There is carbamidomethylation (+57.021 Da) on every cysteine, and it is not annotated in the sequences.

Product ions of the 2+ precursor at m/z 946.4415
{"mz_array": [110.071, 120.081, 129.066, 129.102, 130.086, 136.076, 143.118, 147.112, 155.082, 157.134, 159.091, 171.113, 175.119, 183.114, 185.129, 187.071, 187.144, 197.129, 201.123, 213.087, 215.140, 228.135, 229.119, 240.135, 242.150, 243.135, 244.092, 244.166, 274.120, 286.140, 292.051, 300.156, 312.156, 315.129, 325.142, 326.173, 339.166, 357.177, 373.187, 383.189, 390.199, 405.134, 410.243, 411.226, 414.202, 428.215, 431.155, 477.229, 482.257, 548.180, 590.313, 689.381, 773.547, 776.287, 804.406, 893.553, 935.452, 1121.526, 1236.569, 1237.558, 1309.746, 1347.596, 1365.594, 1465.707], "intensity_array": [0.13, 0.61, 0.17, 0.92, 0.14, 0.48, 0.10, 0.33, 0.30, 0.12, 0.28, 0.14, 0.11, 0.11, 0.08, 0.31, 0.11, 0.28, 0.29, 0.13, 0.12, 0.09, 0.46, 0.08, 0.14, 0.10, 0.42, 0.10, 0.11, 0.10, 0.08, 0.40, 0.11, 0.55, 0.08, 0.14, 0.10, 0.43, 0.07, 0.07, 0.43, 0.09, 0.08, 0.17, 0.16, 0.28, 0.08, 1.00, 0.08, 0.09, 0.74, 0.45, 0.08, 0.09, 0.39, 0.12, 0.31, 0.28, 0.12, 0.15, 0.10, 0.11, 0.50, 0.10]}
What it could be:
1) GALDAVEDWMDVLSGGEK: secure, 99%
Calculated mass: 1890.8669 Da
Cleavages seen: 14 of 17
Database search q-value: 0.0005
Observed mass: 1890.868 Da
Fragment ions:
129.066  b_2
129.102  y_1-18
130.086  y_1-17
143.118  AV-28 internal
147.112  y_1
157.134  AL-28 internal
159.091  immonium W
171.113  AV internal
183.114  LS-18 internal
185.129  AL internal
187.071  DA internal
201.123  LS internal
229.119  LD internal
242.150  b_3
244.092  GGE internal
286.140  DAV internal
300.156  ALD internal
339.166  b_4-18
357.177  b_4
390.199  y_4
428.215  b_5
431.155  EDW internal
477.229  y_5
548.180  DWMD internal
590.313  y_6
689.381  y_7
804.406  y_8
935.452  y_9
1121.526  y_10
1236.569  y_11
1347.596  y_12-18
1365.594  y_12

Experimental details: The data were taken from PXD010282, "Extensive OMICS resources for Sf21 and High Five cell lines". Species listed for the study: Spodoptera frugiperda and Trichoplusia ni. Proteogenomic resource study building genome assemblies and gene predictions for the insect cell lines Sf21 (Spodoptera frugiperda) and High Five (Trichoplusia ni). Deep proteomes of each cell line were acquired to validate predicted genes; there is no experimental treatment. Sample details: strain: Sf21; material: cells; extract: tryptic peptides, high pH reversed-phase prefractionated; method: MaxQuant Andromeda peak list, HCD FTMS. Proteins were cut into peptides with trypsin. Processing: isotope clusters collapsed and converted to charge 1; other peaks left as measured.